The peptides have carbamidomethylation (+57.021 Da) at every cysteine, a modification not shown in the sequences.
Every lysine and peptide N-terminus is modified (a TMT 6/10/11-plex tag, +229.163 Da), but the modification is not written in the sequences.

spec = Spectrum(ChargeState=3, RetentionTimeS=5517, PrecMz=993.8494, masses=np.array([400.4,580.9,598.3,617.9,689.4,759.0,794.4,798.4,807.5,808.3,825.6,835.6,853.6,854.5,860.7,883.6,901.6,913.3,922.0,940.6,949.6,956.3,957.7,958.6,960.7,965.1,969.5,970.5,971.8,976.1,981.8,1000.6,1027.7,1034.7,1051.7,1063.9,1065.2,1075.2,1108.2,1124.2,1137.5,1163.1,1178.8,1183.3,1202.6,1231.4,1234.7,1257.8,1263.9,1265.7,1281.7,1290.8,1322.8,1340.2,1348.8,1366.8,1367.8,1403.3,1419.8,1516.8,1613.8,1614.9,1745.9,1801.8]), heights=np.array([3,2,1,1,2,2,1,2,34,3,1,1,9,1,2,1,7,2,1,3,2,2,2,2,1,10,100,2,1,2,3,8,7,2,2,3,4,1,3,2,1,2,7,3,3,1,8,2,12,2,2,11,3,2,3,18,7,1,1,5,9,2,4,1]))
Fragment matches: [(400.4, "b2"), (689.4, "y6"), (759.0, "y15^2"), (807.5, "y16^2"), (853.6, "b7"), (854.5, "b7 iso1"), (901.6, "y18^2"), (981.8, "b19-H2O^2"), (1000.6, "y9"), (1163.1, "y23^2"), (1178.8, "b10"), (1234.7, "y11"), (1265.7, "b11"), (1290.8, "y26^2"), (1340.2, "y27^2"), (1348.8, "b12-H2O"), (1366.8, "b12"), (1419.8, "y14"), (1516.8, "y15"), (1613.8, "y16"), (1614.9, "y16 iso1"), (1745.9, "b17")]
Likeliest peptide: AVPTGPTPLDSTPPGGAPHPLTGQEEAR, probability 99%
Modified residues: only the fixed ones | Theoretical neutral mass: 2978.5301 Da | Matched intensity: 41% | Protein: Ubiquitin carboxyl-terminal hydrolase 19 (USP19, O94966)

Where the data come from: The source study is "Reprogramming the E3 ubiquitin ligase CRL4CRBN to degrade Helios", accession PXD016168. The sample was taken from Homo sapiens. Conditions of this sample: run type: fraction series; strain: Jurkat; material: cells; health: T-cell acute lymphoblastic leukemia cell line; time: 4 hours; tmt channels: vehicle (DMSO) x3, ALV1 1 µM, ALV2 1 µM; fraction: 14. Proteolysis was carried out with trypsin. For these measurements the instrument was Orbitrap Fusion Lumos and fragmentation was done by CID. The fragment scans are low resolution (about ±0.5 m/z).